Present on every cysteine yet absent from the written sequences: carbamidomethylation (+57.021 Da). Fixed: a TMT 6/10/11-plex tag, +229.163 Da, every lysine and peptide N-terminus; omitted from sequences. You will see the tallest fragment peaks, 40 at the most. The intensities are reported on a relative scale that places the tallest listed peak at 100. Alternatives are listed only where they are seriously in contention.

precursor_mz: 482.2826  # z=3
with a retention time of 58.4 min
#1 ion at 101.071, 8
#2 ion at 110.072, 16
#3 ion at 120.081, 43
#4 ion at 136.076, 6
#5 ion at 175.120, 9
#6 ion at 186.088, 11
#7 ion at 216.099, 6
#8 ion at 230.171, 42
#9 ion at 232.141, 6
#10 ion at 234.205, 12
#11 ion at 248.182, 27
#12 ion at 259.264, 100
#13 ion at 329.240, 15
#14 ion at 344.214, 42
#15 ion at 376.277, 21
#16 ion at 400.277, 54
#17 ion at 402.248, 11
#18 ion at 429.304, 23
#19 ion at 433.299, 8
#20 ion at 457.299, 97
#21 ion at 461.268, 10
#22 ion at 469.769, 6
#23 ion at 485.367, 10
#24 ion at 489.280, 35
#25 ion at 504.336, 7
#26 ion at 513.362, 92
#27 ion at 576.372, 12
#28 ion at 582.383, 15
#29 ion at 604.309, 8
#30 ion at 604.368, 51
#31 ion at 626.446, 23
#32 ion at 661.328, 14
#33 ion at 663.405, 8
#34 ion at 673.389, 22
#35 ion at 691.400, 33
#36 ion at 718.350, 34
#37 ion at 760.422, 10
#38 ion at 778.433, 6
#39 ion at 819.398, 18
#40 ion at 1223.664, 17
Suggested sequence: VALITGGDSGIGR
Probability: 0.50
Next best: VAIITGGDSGIGR 0.50
Precursor neutral mass: 1443.826 Da
Fragment matches (first sequence):
175.120,y1
232.141,y2
402.248,y4
489.280,y5
604.309,y6
661.328,y7
718.350,y8
819.398,y9
329.240,b1
400.277,b2
513.362,b3
626.446,b4
485.367,a3
216.099,int(TGG)
230.171,tag ion

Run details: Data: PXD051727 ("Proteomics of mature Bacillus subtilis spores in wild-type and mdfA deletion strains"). The material is from Bacillus subtilis PY79. Conditions of this sample: strain: PY79; material: mature spores; extract: high pH reversed-phase peptide fraction; fraction: 6. Proteins were digested with trypsin. Spectrometer: Orbitrap Fusion.